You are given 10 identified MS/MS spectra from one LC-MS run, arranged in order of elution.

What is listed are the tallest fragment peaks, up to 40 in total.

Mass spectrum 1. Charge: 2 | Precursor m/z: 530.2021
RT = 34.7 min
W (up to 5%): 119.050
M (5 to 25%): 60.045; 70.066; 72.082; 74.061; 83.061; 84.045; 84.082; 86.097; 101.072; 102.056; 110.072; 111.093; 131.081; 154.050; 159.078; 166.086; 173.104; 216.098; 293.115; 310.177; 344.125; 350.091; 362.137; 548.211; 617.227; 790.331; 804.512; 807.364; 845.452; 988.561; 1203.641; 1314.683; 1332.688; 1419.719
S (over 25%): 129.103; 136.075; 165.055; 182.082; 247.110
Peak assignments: 182.08 (y1) | 247.11 (b2) | 362.14 (b3) | 293.12 (y2-H2O) | 344.13 (b3-H2O) | 617.23 (b6-H2O) | 72.08 (immonium V) | 74.06 (immonium T) | 84.05 (immonium E-H2O) | 102.06 (immonium E) | 136.08 (immonium Y)
Call: VM(ox)DDGTNEY [highly likely]
Mass error: +3.2 ppm | Observed mass: 1058.390 Da

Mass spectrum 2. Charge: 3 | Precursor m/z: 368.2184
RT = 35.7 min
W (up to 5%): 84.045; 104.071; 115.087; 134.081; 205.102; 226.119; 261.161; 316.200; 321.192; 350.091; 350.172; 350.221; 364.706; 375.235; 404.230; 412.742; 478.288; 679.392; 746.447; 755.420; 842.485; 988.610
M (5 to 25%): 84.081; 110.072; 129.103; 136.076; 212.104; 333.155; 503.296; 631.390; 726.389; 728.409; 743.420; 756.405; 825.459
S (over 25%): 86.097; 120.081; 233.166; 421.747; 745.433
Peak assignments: 375.24 (y3) | 503.30 (y4) | 631.39 (y5) | 316.20 (y5++) | 745.43 (y6) | 842.49 (y7) | 421.75 (y7++) | 478.29 (y8++) | 261.16 (b2) | 728.41 (b6) | 364.71 (b6++) | 825.46 (y7-NH3) | 412.74 (y7-H2O++) | 233.17 (a2) | 212.10 (internal PN) | 84.05 (immonium Q-NH3) | 84.08 (immonium K-NH3) | 86.10 (immonium L/I) | 120.08 (immonium F)
Call: FLPNKQRTV [almost certain]
Mass error: +3.5 ppm | Observed mass: 1101.633 Da

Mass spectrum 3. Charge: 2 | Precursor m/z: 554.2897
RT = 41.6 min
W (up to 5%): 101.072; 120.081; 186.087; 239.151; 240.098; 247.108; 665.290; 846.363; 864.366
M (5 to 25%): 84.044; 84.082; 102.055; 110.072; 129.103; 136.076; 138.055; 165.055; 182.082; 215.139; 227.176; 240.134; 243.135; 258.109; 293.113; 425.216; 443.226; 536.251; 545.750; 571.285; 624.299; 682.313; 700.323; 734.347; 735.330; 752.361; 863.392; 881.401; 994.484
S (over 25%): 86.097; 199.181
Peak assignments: 182.08 (y1) | 624.30 (y5) | 752.36 (y6) | 881.40 (y7) | 994.48 (y8) | 227.18 (b2) | 293.11 (y2-H2O) | 734.35 (y6-H2O) | 735.33 (y6-NH3) | 863.39 (y7-H2O) | 864.37 (y7-NH3) | 199.18 (a2) | 186.09 (internal GQ) | 215.14 (internal LE-CO) | 240.10 (internal EQ-H2O) | 243.14 (internal LE) | 258.11 (internal EQ) | 443.23 (internal EQKG) | 84.04 (immonium E-H2O) | 84.08 (immonium K-NH3) | 86.10 (immonium L/I) | 101.07 (immonium Q) | 102.06 (immonium E) | 136.08 (immonium Y)
Call: LLEQKGQEY [almost certain]
Mass error: +3.7 ppm | Observed mass: 1106.565 Da

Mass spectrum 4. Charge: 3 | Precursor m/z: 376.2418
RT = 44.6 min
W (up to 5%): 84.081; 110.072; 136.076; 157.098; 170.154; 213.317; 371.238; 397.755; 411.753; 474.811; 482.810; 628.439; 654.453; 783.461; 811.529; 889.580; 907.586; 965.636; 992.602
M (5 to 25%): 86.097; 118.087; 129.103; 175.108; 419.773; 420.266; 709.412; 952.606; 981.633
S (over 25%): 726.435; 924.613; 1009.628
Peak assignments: 118.09 (y1) | 175.11 (y2) | 726.44 (b6) | 420.27 (b7++) | 952.61 (b8) | 1009.63 (b9) | 157.10 (y2-H2O) | 709.41 (b6-NH3) | 411.75 (b7-NH3++) | 992.60 (b9-NH3) | 924.61 (a8) | 981.63 (a9) | 84.08 (immonium K-NH3) | 86.10 (immonium L/I)
Call: KLRRGDIIGV [highly likely]
Mass error: +4.7 ppm | Observed mass: 1125.704 Da

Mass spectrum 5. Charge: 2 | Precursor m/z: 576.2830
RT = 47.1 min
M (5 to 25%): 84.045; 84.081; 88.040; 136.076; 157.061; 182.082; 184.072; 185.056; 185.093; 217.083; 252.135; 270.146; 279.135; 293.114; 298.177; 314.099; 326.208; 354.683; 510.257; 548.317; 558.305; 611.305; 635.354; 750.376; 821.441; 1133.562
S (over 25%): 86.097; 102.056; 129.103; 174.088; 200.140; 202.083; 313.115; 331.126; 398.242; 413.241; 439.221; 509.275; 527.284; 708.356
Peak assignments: 182.08 (y1) | 439.22 (y3) | 510.26 (y4) | 611.31 (y5) | 708.36 (y6) | 354.68 (y6++) | 821.44 (y7) | 202.08 (b2) | 331.13 (b3) | 293.11 (y2-H2O) | 184.07 (b2-H2O) | 185.06 (b2-NH3) | 313.12 (b3-H2O) | 314.10 (b3-NH3) | 174.09 (a2) | 200.14 (internal AK) | 217.08 (internal SE) | 252.14 (internal PTA-H2O) | 270.15 (internal PTA) | 398.24 (internal PTAK) | 527.28 (internal PTAKE) | 84.05 (immonium E-H2O) | 84.08 (immonium K-NH3) | 86.10 (immonium L/I) | 102.06 (immonium E) | 136.08 (immonium Y)
Call: NSELPTAKEY [almost certain]
Mass error: +0.7 ppm | Observed mass: 1150.551 Da

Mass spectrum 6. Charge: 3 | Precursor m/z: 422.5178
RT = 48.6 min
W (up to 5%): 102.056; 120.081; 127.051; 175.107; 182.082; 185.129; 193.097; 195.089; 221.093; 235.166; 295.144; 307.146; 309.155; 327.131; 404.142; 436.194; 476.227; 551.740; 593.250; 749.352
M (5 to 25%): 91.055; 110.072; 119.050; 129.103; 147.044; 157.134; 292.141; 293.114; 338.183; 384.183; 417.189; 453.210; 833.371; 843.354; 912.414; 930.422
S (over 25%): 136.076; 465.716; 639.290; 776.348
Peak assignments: 182.08 (y1) | 338.18 (y2) | 453.21 (y3) | 639.29 (y4) | 776.35 (y5) | 833.37 (y6) | 417.19 (y6++) | 930.42 (y7) | 465.72 (y7++) | 551.74 (y9++) | 221.09 (b2) | 912.41 (y7-H2O) | 193.10 (a2) | 195.09 (internal GH) | 292.14 (internal PGH) | 327.13 (internal GDPG) | 593.25 (internal PGHWD) | 749.35 (internal PGHWDR) | 110.07 (immonium H) | 136.08 (immonium Y)
Call: YGDPGHWDRY [almost certain]
Mass error: +4.3 ppm | Observed mass: 1264.532 Da

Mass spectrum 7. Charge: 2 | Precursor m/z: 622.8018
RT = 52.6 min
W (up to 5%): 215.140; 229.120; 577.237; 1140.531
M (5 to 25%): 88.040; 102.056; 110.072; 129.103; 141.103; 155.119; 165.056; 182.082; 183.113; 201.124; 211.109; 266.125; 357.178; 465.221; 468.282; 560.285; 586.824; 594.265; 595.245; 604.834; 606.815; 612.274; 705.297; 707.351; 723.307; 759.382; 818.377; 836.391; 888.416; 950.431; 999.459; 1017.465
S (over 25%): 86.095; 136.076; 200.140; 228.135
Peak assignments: 182.08 (y1) | 560.29 (y4) | 759.38 (y6) | 888.42 (y7) | 1017.47 (y8) | 228.14 (b2) | 357.18 (b3) | 950.43 (b8) | 999.46 (y8-H2O) | 211.11 (b2-NH3) | 200.14 (a2) | 266.13 (internal QH) | 465.22 (internal AQHQ) | 86.10 (immonium L/I) | 102.06 (immonium E) | 110.07 (immonium H) | 136.08 (immonium Y)
Call: NLEEAQHQLY [almost certain]
Mass error: +4.6 ppm | Observed mass: 1243.589 Da

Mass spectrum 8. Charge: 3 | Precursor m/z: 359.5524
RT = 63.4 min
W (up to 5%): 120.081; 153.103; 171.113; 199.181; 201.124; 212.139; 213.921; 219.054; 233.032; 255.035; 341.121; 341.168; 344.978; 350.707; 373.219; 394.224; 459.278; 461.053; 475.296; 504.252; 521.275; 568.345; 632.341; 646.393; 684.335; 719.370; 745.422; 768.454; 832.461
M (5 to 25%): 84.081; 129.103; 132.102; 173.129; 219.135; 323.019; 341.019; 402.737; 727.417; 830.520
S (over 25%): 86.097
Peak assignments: 132.10 (y1) | 219.14 (y2) | 504.25 (b4) | 632.34 (b5) | 745.42 (b6) | 373.22 (b6++) | 201.12 (y2-H2O) | 212.14 (b2-CH4SO) | 568.35 (b5-CH4SO) | 727.42 (b6-H2O) | 84.08 (immonium K-NH3) | 86.10 (immonium L/I)
Call: KM(ox)LDKIISI [almost certain]
Mass error: +3.9 ppm | Observed mass: 1075.635 Da

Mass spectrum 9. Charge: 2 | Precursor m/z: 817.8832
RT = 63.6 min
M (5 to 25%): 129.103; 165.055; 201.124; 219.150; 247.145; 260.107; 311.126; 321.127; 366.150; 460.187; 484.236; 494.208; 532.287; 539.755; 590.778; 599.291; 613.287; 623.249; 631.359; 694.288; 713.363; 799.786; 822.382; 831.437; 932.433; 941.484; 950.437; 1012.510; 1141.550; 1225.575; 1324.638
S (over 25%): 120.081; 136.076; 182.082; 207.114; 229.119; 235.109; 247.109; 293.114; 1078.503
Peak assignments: 182.08 (y1) | 311.13 (y2) | 941.48 (y7) | 1012.51 (y8) | 1141.55 (y9) | 235.11 (b2) | 366.15 (b3) | 494.21 (b4) | 623.25 (b5) | 694.29 (b6) | 822.38 (b7) | 950.44 (b8) | 1078.50 (b9) | 539.76 (b9++) | 1225.58 (b10) | 613.29 (b10++) | 1324.64 (b11) | 293.11 (y2-H2O) | 932.43 (b8-H2O) | 207.11 (a2) | 201.12 (internal VE-CO) | 219.15 (internal FV-CO) | 229.12 (internal VE) | 247.15 (internal FV) | 260.11 (internal MQ) | 460.19 (internal AMQE) | 532.29 (internal KQQF) | 120.08 (immonium F) | 136.08 (immonium Y)
Call: YAMQEAKQQFVEY [almost certain]
Mass error: +4.4 ppm | Observed mass: 1633.752 Da

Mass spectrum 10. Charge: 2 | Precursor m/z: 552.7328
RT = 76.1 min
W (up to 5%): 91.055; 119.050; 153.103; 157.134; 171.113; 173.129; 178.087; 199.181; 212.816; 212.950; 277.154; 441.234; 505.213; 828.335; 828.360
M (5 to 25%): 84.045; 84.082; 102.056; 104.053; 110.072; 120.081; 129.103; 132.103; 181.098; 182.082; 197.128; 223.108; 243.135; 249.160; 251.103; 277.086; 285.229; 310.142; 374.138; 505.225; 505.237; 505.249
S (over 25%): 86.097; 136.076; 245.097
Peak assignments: 132.10 (y1) | 505.24 (y4) | 251.10 (b2) | 243.14 (y2-H2O) | 441.23 (y4-CH4SO) | 223.11 (a2) | 245.10 (internal PM(ox)) | 277.09 (internal M(ox)E) | 374.14 (internal PM(ox)E) | 84.05 (immonium E-H2O) | 86.10 (immonium L/I) | 102.06 (immonium E) | 104.05 (immonium M) | 120.08 (immonium F) | 136.08 (immonium Y)
Call: YSDSFPM(ox)EL [highly likely]
Mass error: +2.6 ppm | Observed mass: 1103.451 Da

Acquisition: The analysed material came from Homo sapiens. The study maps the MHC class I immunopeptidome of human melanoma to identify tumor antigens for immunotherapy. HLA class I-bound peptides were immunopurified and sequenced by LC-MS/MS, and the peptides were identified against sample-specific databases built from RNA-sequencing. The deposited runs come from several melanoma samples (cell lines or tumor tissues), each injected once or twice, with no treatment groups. Recorded for this sample: extract: MHC class I immunoprecipitated peptides. Which protease was used? None; the peptides were measured undigested. The spectra were recorded on orbitrap.